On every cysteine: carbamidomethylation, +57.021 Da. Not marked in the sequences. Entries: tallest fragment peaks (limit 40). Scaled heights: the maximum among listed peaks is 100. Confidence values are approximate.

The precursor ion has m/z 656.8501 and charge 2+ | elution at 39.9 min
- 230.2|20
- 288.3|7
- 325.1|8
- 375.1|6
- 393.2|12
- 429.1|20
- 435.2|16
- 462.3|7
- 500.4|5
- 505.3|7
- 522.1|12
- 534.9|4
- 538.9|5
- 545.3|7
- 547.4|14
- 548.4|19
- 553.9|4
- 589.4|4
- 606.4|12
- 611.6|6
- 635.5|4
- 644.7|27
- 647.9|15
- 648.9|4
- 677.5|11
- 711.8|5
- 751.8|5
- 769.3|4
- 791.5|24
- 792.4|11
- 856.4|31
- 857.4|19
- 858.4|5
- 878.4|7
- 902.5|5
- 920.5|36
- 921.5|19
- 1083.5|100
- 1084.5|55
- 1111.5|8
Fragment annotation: 230.2 b2; 288.3 y2; 393.2 b3; 435.2 y3; 505.3 b4-NH3; 522.1 b4; 548.4 y4; 606.4 y9²⁺; 647.9 parent-H2O²⁺; 677.5 y5; 791.5 y6; 792.4 y6 isotope; 878.4 b7; 902.5 y7-H2O; 920.5 y7; 921.5 y7 isotope; 1083.5 y8; 1084.5 y8 isotope
Potential peptides:
1. TKYENELFLR, probability 99%
Elemental formula: C60H93N15O18
Calculated mass: 1311.6823 Da
Matched intensity: 66%
Backbone bonds with an ion: 8 of 9
Precursor neutral mass: 1311.686 Da
Stretches of unproven order: L9-R10

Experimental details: Sample species: Mus musculus. Experimental condition: treatment: pulsed SILAC heavy lysine diet. Proteins were digested with trypsin. Fragmentation was carried out by CID. Fragment tolerance: 0.5 m/z.